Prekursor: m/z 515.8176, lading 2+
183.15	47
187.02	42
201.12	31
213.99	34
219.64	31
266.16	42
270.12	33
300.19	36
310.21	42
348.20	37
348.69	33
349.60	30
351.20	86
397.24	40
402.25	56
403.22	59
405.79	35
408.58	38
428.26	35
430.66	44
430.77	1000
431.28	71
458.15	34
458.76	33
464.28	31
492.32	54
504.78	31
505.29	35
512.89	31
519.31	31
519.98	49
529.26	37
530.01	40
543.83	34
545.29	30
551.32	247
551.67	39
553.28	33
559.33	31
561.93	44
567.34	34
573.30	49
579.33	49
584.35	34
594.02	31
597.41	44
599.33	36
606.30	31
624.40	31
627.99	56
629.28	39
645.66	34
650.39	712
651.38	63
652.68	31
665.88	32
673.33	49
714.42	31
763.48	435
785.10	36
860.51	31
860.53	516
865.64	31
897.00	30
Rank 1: AVPLVSLGFK 99%
Modified residues: none
Monoisotopic mass: 1029.6223 Da
Precursor error: -1.6 ppm
Cleavages seen: 6 of 9
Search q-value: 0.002
Protein's organism: Mus musculus
Residues whose order the peaks leave open: A1-V2, G8-K10
Assignments:
183.15	47 ?
187.02	42 ?
201.12	31 int(SL)
213.99	34 ?
219.64	31 ?
266.16	42 ?
270.12	33 ?
300.19	36 int(LVS)
310.21	42 int(VPL)
348.20	37 ?
348.69	33 ?
349.60	30 ?
351.20	86 y3
397.24	40 int(PLVS)
402.25	56 ?
403.22	59 ?
405.79	35 ?
408.58	38 ?
428.26	35 ?
430.66	44 ?
430.77	1000 y8^2
431.28	71 ?
458.15	34 ?
458.76	33 ?
464.28	31 y4
492.32	54 ?
504.78	31 ?
505.29	35 ?
512.89	31 ?
519.31	31 ?
519.98	49 ?
529.26	37 ?
530.01	40 ?
543.83	34 ?
545.29	30 ?
551.32	247 y5
551.67	39 ?
553.28	33 ?
559.33	31 ?
561.93	44 ?
567.34	34 b6
573.30	49 ?
579.33	49 ?
584.35	34 ?
594.02	31 ?
597.41	44 ?
599.33	36 ?
606.30	31 ?
624.40	31 ?
627.99	56 ?
629.28	39 ?
645.66	34 ?
650.39	712 y6
651.38	63 ?
652.68	31 ?
665.88	32 ?
673.33	49 ?
714.42	31 ?
763.48	435 y7
785.10	36 ?
860.51	31 ?
860.53	516 y8
865.64	31 ?
897.00	30 ?

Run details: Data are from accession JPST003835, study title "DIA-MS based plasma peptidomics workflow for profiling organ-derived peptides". The analysed material came from Mus musculus. The sample: material: cerebellum; extract: endogenous peptide extract. Digestion: none; peptides measured without protease treatment. MS instrument: timsTOF HT.